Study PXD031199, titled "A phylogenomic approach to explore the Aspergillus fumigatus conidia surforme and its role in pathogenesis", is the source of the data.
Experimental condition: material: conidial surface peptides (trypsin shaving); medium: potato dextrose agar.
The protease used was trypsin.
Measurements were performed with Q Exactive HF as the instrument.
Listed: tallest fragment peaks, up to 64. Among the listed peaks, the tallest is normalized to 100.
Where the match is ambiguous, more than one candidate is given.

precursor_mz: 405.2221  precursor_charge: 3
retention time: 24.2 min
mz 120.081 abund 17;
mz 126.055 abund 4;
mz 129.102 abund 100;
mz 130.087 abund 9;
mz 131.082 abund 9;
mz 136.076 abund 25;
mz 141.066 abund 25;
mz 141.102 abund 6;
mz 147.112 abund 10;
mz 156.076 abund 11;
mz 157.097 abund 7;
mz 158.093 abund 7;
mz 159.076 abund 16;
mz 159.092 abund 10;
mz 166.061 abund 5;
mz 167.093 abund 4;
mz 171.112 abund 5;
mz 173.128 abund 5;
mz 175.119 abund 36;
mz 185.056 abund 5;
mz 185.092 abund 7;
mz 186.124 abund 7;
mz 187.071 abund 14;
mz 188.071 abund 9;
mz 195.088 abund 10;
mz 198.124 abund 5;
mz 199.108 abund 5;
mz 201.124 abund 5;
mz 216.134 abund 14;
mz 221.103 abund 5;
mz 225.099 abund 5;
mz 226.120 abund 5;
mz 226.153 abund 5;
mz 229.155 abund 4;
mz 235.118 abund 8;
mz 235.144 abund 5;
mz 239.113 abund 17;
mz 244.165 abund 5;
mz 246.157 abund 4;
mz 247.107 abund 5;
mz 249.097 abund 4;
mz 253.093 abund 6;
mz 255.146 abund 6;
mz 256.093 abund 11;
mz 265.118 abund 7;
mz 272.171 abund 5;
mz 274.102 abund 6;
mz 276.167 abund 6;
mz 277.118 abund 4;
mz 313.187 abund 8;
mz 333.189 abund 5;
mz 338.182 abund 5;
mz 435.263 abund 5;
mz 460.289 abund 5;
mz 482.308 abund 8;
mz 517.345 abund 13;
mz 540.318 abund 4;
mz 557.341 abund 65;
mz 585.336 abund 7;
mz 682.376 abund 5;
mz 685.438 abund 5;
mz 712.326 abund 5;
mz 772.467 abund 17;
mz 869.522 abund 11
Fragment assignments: 175.119 -> y_1, 246.157 -> y_2, 460.289 -> y_4, 557.341 -> y_5, 685.438 -> y_6, 772.467 -> y_7, 869.522 -> y_8, 435.263 -> y_8^2, 187.071 -> b_2, 274.102 -> b_3, 158.093 -> y_1-NH3, 540.318 -> y_5-NH3, 256.093 -> b_3-H2O, 159.076 -> a_2, 313.187 -> internal PSK
Rank 1: ADSAPSKPTIAR (confidence 99%)
Modifications: none
Monoisotopic mass: 1212.6463 Da
Mass error: -1.5 ppm
Share of listed intensity explained: 31%
Cleavages seen: 9 of 11
Neutral mass: 1212.644 Da